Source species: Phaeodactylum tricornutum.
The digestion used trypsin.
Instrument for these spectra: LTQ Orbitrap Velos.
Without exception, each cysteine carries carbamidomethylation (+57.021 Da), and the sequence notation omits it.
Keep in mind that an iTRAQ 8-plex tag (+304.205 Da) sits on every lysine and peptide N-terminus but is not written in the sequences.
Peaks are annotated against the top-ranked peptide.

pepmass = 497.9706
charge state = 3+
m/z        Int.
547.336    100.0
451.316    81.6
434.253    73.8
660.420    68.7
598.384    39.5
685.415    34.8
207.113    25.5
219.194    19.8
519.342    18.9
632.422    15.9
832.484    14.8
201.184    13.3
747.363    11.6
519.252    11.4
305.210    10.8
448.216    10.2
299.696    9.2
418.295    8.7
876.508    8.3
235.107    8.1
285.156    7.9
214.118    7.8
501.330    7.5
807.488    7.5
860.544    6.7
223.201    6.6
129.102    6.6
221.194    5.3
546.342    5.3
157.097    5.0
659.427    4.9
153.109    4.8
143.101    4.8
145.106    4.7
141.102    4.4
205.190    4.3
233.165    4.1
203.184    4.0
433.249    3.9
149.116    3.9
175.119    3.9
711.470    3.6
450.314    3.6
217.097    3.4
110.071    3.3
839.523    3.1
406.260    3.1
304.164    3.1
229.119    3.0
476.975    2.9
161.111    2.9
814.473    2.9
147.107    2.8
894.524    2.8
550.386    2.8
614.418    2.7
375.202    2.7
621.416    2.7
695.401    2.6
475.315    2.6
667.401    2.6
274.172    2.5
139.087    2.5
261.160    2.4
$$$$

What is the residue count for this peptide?
Number of residues: 7.

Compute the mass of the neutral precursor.
By the relation M = (m/z − 1.00728) × 3, M is 1490.890 Da.

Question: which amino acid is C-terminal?
K, lysine.

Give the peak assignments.
207.11,internal FS-CO
217.10,internal FS-H2O
233.17,internal LF-CO
235.11,internal FS
261.16,internal LF
299.70,y2^2
305.21,intact tag
406.26,a1
434.25,b1
451.32,y1
519.34,a2
547.34,b2
598.38,y2
632.42,a3
660.42,b3
667.40,y3-H2O
685.42,y3
807.49,b4
814.47,y4-H2O
832.48,y4
876.51,b5-H2O
894.52,b5

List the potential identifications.
EILFSFK, very high